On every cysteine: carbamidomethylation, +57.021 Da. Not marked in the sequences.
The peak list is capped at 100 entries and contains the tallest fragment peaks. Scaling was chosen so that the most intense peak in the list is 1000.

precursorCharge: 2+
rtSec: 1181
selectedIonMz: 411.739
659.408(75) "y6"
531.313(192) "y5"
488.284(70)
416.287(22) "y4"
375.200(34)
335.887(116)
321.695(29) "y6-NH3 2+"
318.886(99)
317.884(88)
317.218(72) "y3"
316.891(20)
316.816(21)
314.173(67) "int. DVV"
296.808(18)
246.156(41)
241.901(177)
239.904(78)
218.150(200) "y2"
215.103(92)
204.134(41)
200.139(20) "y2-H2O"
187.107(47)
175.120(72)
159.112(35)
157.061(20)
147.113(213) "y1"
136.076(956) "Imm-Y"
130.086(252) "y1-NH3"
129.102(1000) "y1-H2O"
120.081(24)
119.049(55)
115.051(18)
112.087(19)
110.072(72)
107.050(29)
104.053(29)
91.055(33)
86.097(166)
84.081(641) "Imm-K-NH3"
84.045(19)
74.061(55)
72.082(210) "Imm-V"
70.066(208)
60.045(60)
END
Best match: YKDVVAK (0.99)
Mods: none; Elemental formula: C38H63N9O11; Calculated mass: 821.4647 Da; Matched intensity: 68%; Backbone bonds with an ion: 6 of 6; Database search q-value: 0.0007; Neutral mass: 821.463 Da; Residues whose order the peaks leave open: none

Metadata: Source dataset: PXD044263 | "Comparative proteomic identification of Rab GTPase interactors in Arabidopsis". The sample analysed here came from Arabidopsis thaliana. Conditions of this sample: strain: Col-0; material: roots; treatment: naphthyl acetic acid; dose: 5 µM; time: 3 days after treatment (17 days growth); medium: 0.3x Murashige and Skoog, 1% sucrose, liquid; extract: anti-GFP co-immunoprecipitation of crosslinked microsomes. The proteins had been digested by trypsin. Mass spectrometer used: Q Exactive.